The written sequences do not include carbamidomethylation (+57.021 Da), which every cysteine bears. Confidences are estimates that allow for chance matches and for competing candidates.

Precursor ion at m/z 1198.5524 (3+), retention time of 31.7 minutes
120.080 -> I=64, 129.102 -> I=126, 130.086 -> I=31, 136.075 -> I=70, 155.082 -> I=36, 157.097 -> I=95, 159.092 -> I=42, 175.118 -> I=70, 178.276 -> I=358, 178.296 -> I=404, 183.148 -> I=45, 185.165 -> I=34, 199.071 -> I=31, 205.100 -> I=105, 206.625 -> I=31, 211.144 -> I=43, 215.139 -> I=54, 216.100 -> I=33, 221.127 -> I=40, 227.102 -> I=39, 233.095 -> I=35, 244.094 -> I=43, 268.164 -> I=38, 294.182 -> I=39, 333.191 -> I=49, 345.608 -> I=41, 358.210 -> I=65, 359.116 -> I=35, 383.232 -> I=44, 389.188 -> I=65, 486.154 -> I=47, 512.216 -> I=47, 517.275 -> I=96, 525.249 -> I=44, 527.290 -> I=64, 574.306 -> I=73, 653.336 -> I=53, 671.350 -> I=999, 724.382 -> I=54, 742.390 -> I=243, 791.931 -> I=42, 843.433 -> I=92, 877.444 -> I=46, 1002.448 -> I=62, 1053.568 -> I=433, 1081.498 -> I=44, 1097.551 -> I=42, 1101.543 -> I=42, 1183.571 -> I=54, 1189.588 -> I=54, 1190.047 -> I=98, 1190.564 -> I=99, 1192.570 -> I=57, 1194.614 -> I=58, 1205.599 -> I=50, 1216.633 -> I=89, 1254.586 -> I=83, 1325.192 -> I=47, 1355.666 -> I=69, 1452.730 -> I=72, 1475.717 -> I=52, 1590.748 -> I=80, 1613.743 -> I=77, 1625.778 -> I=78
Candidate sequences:
  TMSNSEIIQHLTEEFNEDSGDYPLTAPGPSWK - highly likely
Theoretical neutral mass: 3592.6304 Da | Mass error: +1.4 ppm | Explained intensity: 57% | Backbone bonds with an ion: 13 of 31 | Protein match: Cohesin subunit SA-3 (Stag3, O70576) | Location: 169-200 | Protein's organism: Mus musculus | Observed mass: 3592.635 Da
Assigned peaks: 120.080 is imm F; 129.102 is y(1)-H2O; 130.086 is y(1)-NH3; 136.075 is imm Y; 155.082 is internal PG; 159.092 is imm W; 183.148 is internal PL-CO; 205.100 is a(2); 211.144 is internal PL; 215.139 is internal LT; 216.100 is internal NE-CO; 233.095 is b(2); 244.094 is internal NE; 333.191 is y(2); 359.116 is internal NED; 517.275 is y(4); 527.290 is y(10)++; 574.306 is y(5); 653.336 is y(6)-H2O; 671.350 is y(6); 724.382 is y(7)-H2O; 742.390 is y(7); 843.433 is y(8); 1002.448 is b(17)++; 1053.568 is y(10); 1216.633 is y(11); 1355.666 is b(12); 1475.717 is y(14); 1590.748 is y(15); 1613.743 is b(14)

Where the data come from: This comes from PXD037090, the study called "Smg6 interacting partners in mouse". Taxonomy: Mus musculus. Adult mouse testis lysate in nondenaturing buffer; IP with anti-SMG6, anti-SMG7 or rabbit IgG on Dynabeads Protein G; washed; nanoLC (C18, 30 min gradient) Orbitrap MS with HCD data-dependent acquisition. For digestion, trypsin was used. Fragment spectra were generated by HCD and measured on LTQ Orbitrap Elite.